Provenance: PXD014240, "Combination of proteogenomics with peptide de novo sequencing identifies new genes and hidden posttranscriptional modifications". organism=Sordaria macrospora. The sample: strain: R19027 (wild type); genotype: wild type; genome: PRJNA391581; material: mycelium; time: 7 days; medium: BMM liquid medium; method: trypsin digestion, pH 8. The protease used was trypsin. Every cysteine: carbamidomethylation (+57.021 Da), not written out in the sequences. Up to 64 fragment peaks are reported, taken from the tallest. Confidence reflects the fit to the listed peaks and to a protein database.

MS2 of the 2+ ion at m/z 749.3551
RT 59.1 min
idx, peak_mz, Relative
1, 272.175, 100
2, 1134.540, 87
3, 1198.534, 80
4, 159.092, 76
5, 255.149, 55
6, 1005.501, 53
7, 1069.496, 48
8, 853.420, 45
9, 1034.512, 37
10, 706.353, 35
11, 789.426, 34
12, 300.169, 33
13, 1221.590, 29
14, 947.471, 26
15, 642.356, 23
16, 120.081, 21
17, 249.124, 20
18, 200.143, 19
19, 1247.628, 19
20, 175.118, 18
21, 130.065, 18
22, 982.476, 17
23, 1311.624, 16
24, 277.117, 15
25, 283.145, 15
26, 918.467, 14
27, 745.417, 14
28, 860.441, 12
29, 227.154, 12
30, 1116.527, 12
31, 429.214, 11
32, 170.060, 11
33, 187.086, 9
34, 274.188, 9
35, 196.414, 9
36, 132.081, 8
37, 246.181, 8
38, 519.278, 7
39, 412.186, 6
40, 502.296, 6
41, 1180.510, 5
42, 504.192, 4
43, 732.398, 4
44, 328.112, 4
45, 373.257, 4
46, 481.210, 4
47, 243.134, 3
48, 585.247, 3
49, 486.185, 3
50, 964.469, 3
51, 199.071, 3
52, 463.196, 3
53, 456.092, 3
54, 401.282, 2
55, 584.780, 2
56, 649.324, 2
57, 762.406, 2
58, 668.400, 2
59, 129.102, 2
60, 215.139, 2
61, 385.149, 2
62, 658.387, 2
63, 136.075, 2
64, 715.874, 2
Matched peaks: 175.118 [y1+], 274.188 [y2+], 373.257 [y3+], 502.296 [y4+], 649.324 [y5+], 706.353 [y6+], 853.420 [y7+], 982.476 [y8+], 1069.496 [y9+], 1198.534 [y10+], 1311.624 [y11+], 300.169 [b2+], 429.214 [b3+], 642.356 [y6-CH4SO+], 789.426 [y7-CH4SO+], 918.467 [y8-CH4SO+], 1005.501 [y9-CH4SO+], 1134.540 [y10-CH4SO+], 1247.628 [y11-CH4SO+], 272.175 [a2+], 215.139 [internal LE-CO], 243.134 [internal LE], 249.124 [internal EF-CO], 277.117 [internal EF], 120.081 [imm F], 159.092 [imm W]
Peptide: WLESEFGM[Oxidation]EVVR
Match probability: 99%
PTMs: oxidation on M8; Molecular formula: C67H100N16O21S; Monoisotopic mass: 1496.6970 Da; Mass error: -0.9 ppm; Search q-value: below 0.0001; Protein match: Glycine amidinotransferase, mitochondrial (SMACR_06919, A0A8S8ZS72); Residues: 410-421; Protein's organism: Sordaria macrospora; Neutral mass: 1496.696 Da